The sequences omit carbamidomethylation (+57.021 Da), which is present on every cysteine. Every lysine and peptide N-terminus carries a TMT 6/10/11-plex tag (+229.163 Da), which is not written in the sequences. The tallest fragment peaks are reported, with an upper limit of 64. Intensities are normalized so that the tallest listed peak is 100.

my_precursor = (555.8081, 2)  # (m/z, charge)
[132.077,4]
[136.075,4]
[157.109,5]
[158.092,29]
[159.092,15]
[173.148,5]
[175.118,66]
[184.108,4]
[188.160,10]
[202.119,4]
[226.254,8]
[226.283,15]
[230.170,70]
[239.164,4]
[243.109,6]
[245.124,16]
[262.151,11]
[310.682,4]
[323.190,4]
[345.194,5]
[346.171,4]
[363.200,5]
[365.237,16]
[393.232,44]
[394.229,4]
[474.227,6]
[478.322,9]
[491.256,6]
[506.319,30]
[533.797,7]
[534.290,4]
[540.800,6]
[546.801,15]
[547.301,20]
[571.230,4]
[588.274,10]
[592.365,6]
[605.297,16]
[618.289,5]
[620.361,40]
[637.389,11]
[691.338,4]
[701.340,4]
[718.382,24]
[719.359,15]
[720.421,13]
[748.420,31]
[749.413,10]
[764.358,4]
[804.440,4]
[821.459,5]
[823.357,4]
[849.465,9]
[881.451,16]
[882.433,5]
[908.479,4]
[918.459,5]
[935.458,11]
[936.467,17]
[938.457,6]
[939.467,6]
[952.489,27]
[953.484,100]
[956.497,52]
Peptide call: YLNQTSR
Conf.: 99%
Theoretical neutral mass: 1109.6032 Da | Matched intensity: 55% | Backbone bonds with an ion: 6 of 6 | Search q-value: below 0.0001 | Protein match: Squalene synthase (FDFT1, P37268) | Species: Homo sapiens | Measured neutral mass: 1109.602 Da
Fragment assignments:
m/z 136.075: Imm-Y
m/z 157.109: y1-H2O+
m/z 158.092: y1-NH3+
m/z 175.118: y1+
m/z 230.170: tag ion
m/z 243.109: int(NQ)
m/z 245.124: y2-NH3+
m/z 262.151: y2+
m/z 346.171: y3-NH3+
m/z 363.200: y3+
m/z 365.237: a1+
m/z 393.232: b1+
m/z 474.227: y4-NH3+
m/z 478.322: a2+
m/z 491.256: y4+
m/z 506.319: b2+
m/z 546.801: precursor-H2O++
m/z 547.301: precursor-NH3++
m/z 588.274: y5-NH3+
m/z 592.365: a3+
m/z 605.297: y5+
m/z 620.361: b3+
m/z 718.382: y6+
m/z 720.421: a4+
m/z 748.420: b4+
m/z 849.465: b5+

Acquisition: The biological source of the sample is Homo sapiens. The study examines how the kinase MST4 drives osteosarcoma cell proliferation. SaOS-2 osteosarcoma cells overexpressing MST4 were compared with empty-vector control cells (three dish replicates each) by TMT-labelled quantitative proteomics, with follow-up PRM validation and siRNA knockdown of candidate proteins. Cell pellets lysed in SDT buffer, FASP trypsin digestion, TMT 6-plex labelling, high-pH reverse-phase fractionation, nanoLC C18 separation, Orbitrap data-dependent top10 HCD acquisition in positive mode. Conditions of this sample: strain: SaOS-2; material: osteosarcoma cells; tmt mix: MST4 overexpression and empty vector control, three replicates each. Peptides were generated by digestion with trypsin. These are HCD spectra acquired on Orbitrap Fusion.